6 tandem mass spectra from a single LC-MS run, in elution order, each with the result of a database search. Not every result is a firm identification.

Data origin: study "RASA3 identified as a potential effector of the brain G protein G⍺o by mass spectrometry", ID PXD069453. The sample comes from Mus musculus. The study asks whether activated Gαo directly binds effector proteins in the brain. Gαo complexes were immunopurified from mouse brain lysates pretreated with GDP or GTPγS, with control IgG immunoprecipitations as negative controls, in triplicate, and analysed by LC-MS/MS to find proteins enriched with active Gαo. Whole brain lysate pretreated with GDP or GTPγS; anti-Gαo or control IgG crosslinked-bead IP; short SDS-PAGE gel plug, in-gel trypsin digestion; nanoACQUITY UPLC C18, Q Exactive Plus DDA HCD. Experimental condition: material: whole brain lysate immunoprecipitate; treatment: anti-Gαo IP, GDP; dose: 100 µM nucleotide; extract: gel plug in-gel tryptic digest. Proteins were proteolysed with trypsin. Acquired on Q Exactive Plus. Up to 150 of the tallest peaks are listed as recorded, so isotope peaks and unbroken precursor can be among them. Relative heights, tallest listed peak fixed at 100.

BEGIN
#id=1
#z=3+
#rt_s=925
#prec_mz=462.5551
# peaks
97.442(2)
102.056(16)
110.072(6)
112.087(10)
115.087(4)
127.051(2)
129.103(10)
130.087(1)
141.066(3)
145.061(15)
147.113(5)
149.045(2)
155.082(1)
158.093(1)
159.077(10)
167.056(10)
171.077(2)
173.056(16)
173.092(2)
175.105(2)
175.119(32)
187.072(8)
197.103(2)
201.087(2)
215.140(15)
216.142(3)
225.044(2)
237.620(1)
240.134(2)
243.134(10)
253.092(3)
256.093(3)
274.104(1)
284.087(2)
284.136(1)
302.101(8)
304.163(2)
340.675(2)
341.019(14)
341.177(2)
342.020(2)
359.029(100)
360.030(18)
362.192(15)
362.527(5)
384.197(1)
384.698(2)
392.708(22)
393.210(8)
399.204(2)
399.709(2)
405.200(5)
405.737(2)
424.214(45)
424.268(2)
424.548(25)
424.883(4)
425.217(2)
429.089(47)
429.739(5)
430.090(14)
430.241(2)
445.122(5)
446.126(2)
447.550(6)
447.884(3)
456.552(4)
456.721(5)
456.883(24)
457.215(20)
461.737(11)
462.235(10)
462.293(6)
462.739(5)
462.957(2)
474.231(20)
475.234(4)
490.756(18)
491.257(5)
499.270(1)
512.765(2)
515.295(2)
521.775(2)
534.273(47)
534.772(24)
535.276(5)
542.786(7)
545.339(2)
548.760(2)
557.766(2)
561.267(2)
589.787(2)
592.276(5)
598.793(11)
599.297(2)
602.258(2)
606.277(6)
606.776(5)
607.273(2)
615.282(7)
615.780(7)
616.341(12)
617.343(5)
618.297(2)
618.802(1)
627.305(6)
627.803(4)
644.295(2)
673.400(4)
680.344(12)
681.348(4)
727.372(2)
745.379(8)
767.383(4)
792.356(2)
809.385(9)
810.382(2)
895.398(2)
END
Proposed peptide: no peptide assigned

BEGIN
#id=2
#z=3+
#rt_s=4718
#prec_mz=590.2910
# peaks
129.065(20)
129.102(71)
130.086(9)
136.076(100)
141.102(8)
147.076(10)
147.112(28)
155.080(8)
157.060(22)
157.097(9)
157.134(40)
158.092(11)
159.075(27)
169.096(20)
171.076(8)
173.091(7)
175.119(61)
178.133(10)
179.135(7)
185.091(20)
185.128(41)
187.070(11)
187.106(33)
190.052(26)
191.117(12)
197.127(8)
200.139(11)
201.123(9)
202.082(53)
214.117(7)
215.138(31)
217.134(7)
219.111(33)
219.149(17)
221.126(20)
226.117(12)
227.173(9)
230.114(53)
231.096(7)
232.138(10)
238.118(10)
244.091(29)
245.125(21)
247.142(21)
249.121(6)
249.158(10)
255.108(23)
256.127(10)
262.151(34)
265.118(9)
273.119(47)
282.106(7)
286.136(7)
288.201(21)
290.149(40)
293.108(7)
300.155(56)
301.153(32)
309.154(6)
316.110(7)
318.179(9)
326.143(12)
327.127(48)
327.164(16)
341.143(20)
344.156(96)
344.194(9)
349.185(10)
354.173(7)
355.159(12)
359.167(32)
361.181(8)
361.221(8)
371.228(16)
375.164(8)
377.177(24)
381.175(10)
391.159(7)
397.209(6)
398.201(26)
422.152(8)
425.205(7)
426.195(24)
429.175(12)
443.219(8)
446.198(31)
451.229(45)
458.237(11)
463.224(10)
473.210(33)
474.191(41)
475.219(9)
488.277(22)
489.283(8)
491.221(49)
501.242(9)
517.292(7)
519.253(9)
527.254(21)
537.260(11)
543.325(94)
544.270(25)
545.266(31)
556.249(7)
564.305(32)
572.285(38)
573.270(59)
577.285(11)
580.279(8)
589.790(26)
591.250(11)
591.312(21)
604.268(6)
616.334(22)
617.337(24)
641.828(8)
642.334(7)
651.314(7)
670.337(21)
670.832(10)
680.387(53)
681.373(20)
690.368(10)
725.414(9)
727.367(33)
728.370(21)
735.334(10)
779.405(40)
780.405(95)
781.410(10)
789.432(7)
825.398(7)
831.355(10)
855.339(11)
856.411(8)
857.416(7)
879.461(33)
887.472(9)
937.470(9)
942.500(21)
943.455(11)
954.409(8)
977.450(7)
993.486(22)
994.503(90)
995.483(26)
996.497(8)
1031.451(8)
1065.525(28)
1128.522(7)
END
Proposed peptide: unassigned

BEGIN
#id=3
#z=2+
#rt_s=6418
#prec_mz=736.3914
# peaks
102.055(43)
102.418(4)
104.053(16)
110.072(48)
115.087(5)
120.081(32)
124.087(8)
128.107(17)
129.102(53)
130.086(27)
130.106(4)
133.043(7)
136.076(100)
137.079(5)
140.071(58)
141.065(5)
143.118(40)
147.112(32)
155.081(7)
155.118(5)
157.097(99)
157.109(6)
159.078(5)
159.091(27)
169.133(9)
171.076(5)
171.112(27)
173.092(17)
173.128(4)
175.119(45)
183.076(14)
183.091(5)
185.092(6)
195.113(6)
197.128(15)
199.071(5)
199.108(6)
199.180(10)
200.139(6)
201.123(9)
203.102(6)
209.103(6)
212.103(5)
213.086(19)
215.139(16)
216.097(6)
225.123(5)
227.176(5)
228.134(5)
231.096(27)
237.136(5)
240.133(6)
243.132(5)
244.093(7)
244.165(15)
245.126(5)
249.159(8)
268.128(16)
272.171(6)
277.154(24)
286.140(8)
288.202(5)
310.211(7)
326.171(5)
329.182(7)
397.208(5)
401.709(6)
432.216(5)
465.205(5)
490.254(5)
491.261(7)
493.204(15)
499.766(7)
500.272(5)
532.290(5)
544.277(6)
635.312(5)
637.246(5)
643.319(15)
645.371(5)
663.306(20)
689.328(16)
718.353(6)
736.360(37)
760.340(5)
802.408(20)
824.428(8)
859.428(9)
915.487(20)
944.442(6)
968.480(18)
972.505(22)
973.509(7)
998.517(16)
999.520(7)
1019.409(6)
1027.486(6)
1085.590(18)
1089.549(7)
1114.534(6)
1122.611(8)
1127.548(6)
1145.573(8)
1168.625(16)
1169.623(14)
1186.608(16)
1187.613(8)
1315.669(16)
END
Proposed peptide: unidentified

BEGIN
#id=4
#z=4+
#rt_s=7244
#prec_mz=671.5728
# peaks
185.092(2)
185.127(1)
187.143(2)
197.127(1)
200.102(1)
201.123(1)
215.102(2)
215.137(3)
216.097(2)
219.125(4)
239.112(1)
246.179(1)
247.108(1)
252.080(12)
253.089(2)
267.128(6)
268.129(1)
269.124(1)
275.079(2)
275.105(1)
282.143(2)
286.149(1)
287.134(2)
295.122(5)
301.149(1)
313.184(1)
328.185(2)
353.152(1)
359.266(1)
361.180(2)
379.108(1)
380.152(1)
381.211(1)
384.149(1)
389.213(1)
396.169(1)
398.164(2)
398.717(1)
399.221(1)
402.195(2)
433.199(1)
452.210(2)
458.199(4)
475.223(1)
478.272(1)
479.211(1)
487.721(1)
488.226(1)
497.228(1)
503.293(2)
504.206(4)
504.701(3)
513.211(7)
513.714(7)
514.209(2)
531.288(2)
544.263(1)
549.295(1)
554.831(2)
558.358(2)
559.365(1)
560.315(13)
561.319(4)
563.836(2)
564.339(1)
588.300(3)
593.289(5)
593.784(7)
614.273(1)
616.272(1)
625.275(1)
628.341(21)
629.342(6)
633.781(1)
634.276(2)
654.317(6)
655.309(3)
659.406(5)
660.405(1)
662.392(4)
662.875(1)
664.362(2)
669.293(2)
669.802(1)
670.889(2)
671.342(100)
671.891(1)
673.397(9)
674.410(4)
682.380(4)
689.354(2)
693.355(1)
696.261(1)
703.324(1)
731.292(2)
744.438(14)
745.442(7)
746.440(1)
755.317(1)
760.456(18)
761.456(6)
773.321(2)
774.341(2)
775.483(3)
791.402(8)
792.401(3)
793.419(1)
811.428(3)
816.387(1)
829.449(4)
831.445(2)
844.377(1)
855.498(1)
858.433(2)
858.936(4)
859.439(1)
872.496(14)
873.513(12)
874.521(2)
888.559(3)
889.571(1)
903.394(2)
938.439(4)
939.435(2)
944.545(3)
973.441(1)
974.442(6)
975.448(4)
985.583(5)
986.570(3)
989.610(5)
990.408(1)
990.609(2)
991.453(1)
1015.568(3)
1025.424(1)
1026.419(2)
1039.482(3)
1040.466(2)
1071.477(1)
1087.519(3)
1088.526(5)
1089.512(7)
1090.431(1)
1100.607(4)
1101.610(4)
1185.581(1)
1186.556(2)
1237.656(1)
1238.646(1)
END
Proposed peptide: KKTDDDAEAIC[+57.0215]SMC[+57.0215]NALTTAQIVK, 90%
Identified fragments:
246.179,y2
359.266,y3
452.210,b8++
479.211,b9-NH3++
487.721,b9++
488.226,b9++ iso1
544.263,b10++
558.358,y5
559.365,y5 iso1
588.300,b5
659.406,y6
660.405,y6 iso1
703.324,b6
760.456,y7
761.456,y7 iso1
903.394,b8
974.442,b9
975.448,b9 iso1
1039.482,y19-H2O++
1087.519,b10

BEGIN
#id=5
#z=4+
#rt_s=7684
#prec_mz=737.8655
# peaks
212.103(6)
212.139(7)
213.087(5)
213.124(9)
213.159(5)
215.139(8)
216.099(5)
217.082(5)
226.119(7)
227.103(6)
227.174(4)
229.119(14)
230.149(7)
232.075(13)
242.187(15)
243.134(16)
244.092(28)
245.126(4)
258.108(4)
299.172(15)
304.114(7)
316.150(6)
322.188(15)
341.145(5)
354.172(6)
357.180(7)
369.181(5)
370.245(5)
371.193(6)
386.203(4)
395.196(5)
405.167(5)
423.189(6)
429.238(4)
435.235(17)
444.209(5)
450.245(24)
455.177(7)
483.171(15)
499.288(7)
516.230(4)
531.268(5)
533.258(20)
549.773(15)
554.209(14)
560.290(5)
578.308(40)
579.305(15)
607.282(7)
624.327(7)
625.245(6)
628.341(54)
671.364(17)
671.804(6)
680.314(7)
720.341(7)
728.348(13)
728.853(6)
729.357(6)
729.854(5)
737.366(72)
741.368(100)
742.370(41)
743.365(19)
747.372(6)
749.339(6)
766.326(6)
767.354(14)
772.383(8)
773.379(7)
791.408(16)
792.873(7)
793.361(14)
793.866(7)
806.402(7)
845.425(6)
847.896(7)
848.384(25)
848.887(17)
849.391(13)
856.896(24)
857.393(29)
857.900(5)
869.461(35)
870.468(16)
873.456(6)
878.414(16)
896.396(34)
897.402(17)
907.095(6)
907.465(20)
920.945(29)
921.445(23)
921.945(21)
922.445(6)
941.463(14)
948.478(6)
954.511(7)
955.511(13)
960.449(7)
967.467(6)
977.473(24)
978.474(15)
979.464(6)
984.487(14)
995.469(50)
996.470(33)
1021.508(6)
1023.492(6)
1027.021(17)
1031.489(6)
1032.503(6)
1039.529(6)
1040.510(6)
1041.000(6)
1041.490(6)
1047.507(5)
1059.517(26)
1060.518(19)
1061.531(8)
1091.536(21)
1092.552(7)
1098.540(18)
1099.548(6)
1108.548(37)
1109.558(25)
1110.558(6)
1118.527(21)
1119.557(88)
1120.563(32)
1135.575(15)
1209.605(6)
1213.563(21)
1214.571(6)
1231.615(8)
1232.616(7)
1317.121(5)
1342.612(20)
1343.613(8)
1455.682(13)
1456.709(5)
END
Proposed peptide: none found

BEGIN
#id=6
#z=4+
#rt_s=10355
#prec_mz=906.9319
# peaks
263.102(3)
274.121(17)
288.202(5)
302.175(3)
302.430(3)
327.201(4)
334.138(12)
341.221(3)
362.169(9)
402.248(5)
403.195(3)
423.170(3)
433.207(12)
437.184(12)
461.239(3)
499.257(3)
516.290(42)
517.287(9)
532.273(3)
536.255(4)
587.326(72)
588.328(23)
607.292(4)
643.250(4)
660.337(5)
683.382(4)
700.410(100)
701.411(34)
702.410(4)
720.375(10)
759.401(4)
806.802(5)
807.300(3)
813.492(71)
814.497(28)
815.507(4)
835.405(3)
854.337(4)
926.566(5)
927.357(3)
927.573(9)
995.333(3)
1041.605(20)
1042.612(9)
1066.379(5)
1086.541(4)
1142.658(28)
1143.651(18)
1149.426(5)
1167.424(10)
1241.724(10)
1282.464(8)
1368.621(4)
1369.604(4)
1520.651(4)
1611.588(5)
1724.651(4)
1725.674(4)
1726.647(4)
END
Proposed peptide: no confident match